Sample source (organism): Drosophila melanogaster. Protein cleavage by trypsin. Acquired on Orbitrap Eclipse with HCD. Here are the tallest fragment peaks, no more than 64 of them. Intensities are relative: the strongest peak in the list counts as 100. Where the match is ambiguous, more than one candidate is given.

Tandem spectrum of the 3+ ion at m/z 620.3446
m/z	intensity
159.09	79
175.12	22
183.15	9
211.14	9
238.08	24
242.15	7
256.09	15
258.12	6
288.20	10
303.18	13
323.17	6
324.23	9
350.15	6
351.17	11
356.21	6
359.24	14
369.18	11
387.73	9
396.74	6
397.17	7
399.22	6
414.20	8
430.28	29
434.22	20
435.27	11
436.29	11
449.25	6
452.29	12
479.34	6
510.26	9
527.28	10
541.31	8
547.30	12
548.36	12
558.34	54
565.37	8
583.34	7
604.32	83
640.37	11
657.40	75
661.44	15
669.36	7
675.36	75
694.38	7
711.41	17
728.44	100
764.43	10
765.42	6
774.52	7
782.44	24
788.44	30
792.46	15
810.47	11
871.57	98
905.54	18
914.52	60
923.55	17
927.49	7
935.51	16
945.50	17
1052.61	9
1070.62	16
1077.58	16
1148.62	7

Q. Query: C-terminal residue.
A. The residue is arginine (R).

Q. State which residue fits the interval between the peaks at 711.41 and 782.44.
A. The gap equals 71.03 and corresponds to alanine (A), which has a residue mass of 71.04.

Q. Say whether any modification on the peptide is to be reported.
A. None to report.

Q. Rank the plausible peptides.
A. QADVILAAYWAVQAALR
Chance of being right: 99%

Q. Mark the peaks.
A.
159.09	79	imm(W)
175.12	22	y(1)
183.15	9	?
211.14	9	?
238.08	24	?
242.15	7	?
256.09	15	?
258.12	6	int. WA
288.20	10	y(2)
303.18	13	?
323.17	6	?
324.23	9	?
350.15	6	int. YW
351.17	11	?
356.21	6	?
359.24	14	y(3)
369.18	11	?
387.73	9	?
396.74	6	?
397.17	7	b(4)-NH3
399.22	6	int. ADVI
414.20	8	b(4)
430.28	29	y(4)
434.22	20	?
435.27	11	?
436.29	11	?
449.25	6	y(8)-NH3^2
452.29	12	?
479.34	6	?
510.26	9	b(5)-NH3
527.28	10	b(5)
541.31	8	y(5)-NH3
547.30	12	?
548.36	12	?
558.34	54	y(5)
565.37	8	?
583.34	7	?
604.32	83	?
640.37	11	b(6)
657.40	75	y(6)
661.44	15	?
669.36	7	?
675.36	75	?
694.38	7	b(7)-NH3
711.41	17	b(7)
728.44	100	y(7)
764.43	10	b(8)-H2O
765.42	6	b(8)-NH3
774.52	7	?
782.44	24	b(8)
788.44	30	?
792.46	15	?
810.47	11	?
871.57	98	?
905.54	18	?
914.52	60	y(8)
923.55	17	?
927.49	7	b(9)-H2O
935.51	16	?
945.50	17	b(9)
1052.61	9	?
1070.62	16	?
1077.58	16	y(9)
1148.62	7	y(10)

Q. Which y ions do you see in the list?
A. y1, y2, y3, y4, y5, y6, y7, y8, y9 and y10.

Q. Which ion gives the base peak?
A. m/z 728.44 is labelled y(7), which refers to the last 7 residues (AVQAALR), charge 1+.